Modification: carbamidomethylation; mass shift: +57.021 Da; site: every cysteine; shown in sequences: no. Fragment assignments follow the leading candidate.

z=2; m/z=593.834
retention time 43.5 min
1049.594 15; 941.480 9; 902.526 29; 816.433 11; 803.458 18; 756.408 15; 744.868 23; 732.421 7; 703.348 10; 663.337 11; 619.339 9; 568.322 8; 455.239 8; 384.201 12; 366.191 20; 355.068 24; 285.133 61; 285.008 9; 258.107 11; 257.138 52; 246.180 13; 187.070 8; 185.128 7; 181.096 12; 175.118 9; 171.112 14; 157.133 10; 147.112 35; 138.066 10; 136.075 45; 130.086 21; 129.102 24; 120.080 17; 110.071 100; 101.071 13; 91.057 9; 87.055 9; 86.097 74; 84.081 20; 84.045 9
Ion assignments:
mz,ion
147.112,y1 +K
246.180,y2 +V
619.339,y6
732.421,y7 +L
803.458,y8 +A
902.526,y9 +V
1049.594,y10 +F
285.133,b2 +HF
384.201,b3 +V
455.239,b4 +A
568.322,b5 +L
756.408,b7 +ST
941.480,b9 +NA
129.102,y1-H2O
130.086,y1-NH3
366.191,b3-H2O
257.138,a2
157.133,int(AL-CO)
171.112,int(VA)
185.128,int(AL)
84.081,imm(K-NH3)
86.097,imm(L/I)
87.055,imm(N)
110.071,imm(H)
120.080,imm(F)
ID: HFVALSTNAVK
Estimated probability: 99%
Alternatives: none close
Chemical formula: C54H87N15O15 | Bond coverage: 8 of 10 | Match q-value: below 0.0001 | Protein: Glucose-6-phosphate isomerase (GPI, A0A671TGH4) | Measured neutral mass: 1185.653 Da | Residues the ladder does not order: S6-T7, N8-A9

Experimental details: In terms of species, the sample is from Sparus aurata. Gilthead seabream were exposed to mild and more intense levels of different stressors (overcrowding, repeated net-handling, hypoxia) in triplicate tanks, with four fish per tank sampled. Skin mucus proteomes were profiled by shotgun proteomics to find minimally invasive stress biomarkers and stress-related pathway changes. Experimental condition: material: skin mucus; treatment: hypoxia. The peptides result from digestion with trypsin. The mass spectrometer was Q Exactive.